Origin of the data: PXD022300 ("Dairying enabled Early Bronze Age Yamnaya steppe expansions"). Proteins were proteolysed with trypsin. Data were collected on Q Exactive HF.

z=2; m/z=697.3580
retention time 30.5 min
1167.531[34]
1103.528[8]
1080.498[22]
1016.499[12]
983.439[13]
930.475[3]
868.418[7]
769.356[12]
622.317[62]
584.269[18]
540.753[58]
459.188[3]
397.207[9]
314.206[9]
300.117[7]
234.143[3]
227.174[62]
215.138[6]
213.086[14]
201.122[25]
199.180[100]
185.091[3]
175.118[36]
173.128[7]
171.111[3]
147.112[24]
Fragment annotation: 147.112 (y1) | 234.143 (y2) | 397.207 (y3) | 622.317 (y5) | 769.356 (y6) | 868.418 (y7) | 983.439 (y8) | 1080.498 (y9) | 540.753 (y9++) | 1167.531 (y10) | 584.269 (y10++) | 227.174 (b2) | 314.206 (b3) | 1016.499 (y9-CH4SO) | 1103.528 (y10-CH4SO) | 199.180 (a2) | 173.128 (internal-IS-CO) | 185.091 (internal-SP) | 201.122 (internal-IS) | 213.086 (internal-PD) | 300.117 (internal-SPD) | 459.188 (internal-PDVM(ox))
Call: IISPDVM(ox)PQYSK
Reliability: secure
Mods: oxidation on M7
Theoretical neutral mass: 1392.6959 Da
Explained intensity: 91%
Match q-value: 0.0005
Observed mass: 1392.701 Da